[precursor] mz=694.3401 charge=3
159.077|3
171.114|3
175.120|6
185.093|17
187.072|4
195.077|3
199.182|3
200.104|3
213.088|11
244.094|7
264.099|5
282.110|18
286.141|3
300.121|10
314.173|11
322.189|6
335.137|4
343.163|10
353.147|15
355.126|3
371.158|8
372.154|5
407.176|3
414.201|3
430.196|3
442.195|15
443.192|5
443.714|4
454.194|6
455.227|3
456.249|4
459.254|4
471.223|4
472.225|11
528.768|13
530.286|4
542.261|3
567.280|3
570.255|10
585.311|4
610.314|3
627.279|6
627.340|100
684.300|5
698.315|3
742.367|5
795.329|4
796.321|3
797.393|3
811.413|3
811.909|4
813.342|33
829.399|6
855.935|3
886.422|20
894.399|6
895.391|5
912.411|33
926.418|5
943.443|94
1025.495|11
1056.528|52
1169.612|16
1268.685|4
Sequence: DPSAAQGGEVILGGSDPAHFR
Conf.: 95%
Lower-ranked matches: none in contention
Calculated monoisotopic mass: 2079.9974 Da | Error: +0.5 ppm | Explained intensity: 93% | Precursor neutral mass: 2079.998 Da
Assignments:
159.077|3 internal SA
171.114|3 internal LG
175.120|6 y1
185.093|17 a2
187.072|4 internal GE
195.077|3 b2-H2O
199.182|3 ?
200.104|3 internal AQ
213.088|11 b2
244.094|7 internal GGE
264.099|5 ?
282.110|18 b3-H2O
286.141|3 internal GEV
300.121|10 b3
314.173|11 y5(2+)
322.189|6 y2
335.137|4 ?
343.163|10 a4
353.147|15 b4-H2O
355.126|3 ?
371.158|8 b4
372.154|5 internal QGGE
407.176|3 ?
414.201|3 a5
430.196|3 ?
442.195|15 b5
443.192|5 ?
443.714|4 y8(2+)
454.194|6 ?
455.227|3 internal PSAAQ
456.249|4 ?
459.254|4 y3
471.223|4 ?
472.225|11 y9(2+)
528.768|13 y10(2+)
530.286|4 y4
542.261|3 a6
567.280|3 ?
570.255|10 b6
585.311|4 y11(2+)
610.314|3 y5-NH3
627.279|6 b7
627.340|100 y5
684.300|5 b8
698.315|3 ?
742.367|5 y6
795.329|4 b9-H2O
796.321|3 b9-NH3
797.393|3 ?
811.413|3 y16-H2O(2+)
811.909|4 y16-NH3(2+)
813.342|33 b9
829.399|6 y7
855.935|3 y17(2+)
886.422|20 y8
894.399|6 b10-H2O
895.391|5 b10-NH3
912.411|33 b10
926.418|5 y9-NH3
943.443|94 y9
1025.495|11 b11
1056.528|52 y10
1169.612|16 y11
1268.685|4 y12

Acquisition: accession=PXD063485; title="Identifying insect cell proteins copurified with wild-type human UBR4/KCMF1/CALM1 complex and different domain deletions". The biological material was derived from Trichoplusia ni. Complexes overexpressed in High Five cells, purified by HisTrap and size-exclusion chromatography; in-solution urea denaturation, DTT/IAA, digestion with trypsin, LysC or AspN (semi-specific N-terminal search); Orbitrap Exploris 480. Sample conditions: strain: High Five cells; material: purified recombinant human UBR4/KCMF1/CALM1 complex with copurified insect proteins; extract: HisTrap affinity and size-exclusion purification. Cleaved with trypsin. Acquired on Orbitrap Exploris 480 with HCD.